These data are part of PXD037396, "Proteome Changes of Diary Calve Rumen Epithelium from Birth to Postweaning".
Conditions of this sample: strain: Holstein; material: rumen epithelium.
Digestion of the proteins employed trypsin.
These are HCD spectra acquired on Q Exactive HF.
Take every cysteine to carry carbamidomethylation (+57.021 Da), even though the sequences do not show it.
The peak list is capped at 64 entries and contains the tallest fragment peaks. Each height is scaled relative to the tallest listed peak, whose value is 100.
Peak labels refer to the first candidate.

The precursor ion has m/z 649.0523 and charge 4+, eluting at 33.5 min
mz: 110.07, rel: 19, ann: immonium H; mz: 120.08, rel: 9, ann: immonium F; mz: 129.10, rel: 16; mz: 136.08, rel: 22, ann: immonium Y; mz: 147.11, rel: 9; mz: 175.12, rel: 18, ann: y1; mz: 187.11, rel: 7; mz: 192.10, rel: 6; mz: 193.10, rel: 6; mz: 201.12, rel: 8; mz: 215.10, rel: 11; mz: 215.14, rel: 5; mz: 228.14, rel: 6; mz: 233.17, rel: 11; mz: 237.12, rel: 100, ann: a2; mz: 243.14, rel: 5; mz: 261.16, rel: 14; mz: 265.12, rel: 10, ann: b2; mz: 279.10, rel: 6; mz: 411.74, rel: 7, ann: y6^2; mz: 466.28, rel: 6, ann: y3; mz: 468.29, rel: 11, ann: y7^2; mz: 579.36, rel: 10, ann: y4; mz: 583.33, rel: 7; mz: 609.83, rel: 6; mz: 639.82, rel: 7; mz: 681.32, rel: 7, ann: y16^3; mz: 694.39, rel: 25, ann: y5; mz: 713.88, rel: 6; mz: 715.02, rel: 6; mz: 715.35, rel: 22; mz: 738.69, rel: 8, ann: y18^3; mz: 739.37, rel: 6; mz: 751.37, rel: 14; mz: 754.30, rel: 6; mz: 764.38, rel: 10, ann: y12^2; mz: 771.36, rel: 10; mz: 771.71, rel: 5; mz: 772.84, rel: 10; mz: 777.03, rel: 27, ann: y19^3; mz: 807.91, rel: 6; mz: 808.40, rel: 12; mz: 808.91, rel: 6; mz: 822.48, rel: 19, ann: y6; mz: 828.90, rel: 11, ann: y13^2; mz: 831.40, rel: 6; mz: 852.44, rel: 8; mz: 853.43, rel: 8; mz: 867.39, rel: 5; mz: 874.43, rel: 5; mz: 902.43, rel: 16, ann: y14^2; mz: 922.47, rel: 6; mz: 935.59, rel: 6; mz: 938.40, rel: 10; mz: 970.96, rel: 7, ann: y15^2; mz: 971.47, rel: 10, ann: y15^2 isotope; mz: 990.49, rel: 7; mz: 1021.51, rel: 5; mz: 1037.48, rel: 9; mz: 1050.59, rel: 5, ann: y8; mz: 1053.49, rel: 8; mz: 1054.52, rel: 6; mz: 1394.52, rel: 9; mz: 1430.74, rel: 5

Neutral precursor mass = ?
In daltons, 2592.180, from (m/z − 1.00728) × 4.

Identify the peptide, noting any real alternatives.
TYDATTHFETTCDDIKDIYKR
P(correct): 0.99

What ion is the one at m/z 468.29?
The ion at m/z 468.29 is y7^2, corresponding to the last 7 residues (IKDIYKR), charge 2+.